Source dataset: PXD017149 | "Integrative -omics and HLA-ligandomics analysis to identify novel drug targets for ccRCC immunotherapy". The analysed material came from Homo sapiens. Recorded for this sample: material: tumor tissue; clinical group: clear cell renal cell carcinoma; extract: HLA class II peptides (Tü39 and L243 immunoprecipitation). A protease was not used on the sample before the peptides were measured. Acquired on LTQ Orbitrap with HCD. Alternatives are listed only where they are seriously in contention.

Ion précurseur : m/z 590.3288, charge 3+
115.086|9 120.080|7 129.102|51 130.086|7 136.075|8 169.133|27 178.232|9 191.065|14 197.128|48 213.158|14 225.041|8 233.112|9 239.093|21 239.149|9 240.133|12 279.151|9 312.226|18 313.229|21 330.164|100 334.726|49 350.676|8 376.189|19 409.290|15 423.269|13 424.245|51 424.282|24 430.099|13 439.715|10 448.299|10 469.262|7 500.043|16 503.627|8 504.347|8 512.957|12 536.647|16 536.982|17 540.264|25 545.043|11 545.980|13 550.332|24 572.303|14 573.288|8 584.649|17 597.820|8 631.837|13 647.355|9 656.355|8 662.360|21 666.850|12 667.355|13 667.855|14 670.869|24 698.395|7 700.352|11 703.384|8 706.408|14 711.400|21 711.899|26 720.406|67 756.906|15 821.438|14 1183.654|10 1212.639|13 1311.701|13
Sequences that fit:
* KQIWRIEGSNKVPVD	90%
Monoisotopic mass: 1767.9632 Da
Error: +0.8 ppm
Explained intensity: 33%
Bond coverage: 5 of 14
Protein match: Gelsolin (GSN, P06396)
Protein's organism: Homo sapiens
Neutral mass: 1767.965 Da
Fragment matches:
mz,ion
120.080,b2-H2O++
233.112,y2
239.149,b2-H2O
240.133,b2-NH3
330.164,y3
424.282,int(KVPV)
469.262,b7-NH3++
584.649,prec-NH3+++
597.820,b10-H2O++
662.360,b11-NH3++
670.869,b11++
711.400,b12-H2O++
711.899,b12-H2O++ isotope
720.406,b12++
756.906,y13++
1212.639,b10